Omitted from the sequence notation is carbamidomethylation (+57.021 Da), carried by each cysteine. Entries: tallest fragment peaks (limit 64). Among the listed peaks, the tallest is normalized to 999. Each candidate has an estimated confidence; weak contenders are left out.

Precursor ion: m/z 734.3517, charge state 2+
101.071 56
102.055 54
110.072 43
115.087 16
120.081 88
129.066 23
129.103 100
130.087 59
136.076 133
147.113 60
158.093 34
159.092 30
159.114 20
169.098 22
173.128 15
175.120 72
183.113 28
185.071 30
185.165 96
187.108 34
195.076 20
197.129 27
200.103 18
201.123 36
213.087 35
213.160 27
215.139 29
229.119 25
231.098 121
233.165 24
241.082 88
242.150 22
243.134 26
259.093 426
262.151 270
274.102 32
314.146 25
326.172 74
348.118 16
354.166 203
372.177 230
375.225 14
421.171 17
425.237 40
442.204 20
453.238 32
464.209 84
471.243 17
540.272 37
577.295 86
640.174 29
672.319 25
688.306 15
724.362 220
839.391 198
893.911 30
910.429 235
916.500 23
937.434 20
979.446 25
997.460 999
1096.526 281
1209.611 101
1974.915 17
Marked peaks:
175.120	y1
262.151	y2
464.209	y4
577.295	y5
724.362	y6
839.391	y7
910.429	y8
997.460	y9
1096.526	y10
1209.611	y11
259.093	b2
372.177	b3
471.243	b4
158.093	y1-NH3
979.446	y9-H2O
241.082	b2-H2O
354.166	b3-H2O
453.238	b4-H2O
540.272	b5-H2O
102.055	a1
231.098	a2
159.114	int. VS-CO
169.098	int. VS-H2O
173.128	int. IS-CO
183.113	int. IS-H2O
185.165	int. LV-CO
187.108	int. VS
201.123	int. IS
213.160	int. LV
215.139	int. EL-CO
243.134	int. EL
274.102	int. SAD
421.171	int. SADF
120.081	imm(F)
Rank 1: EELVSADFISDSR
Chance of being right: 0.99
Close rivals: nothing close
Modifications: none | Molecular formula: C62H98N16O25 | Theoretical neutral mass: 1466.6889 Da | Intensity explained: 80% | Bond coverage: 10 of 12 | From protein: Glyceraldehyde-3-phosphate dehydrogenase, glycosomal (P22512) | Measured neutral mass: 1466.689 Da | Cleavage: one end was not made by the enzyme | Order taken from the database: S10-D11

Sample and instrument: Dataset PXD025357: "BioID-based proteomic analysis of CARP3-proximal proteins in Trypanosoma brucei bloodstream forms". Sample from Trypanosoma brucei. Sample conditions: material: cells; time: bloodstream form. Proteolysis: trypsin. The experiment used Q Exactive as its mass spectrometer. Fragment peaks have been charge-reduced to 1+ wherever their charge could be determined.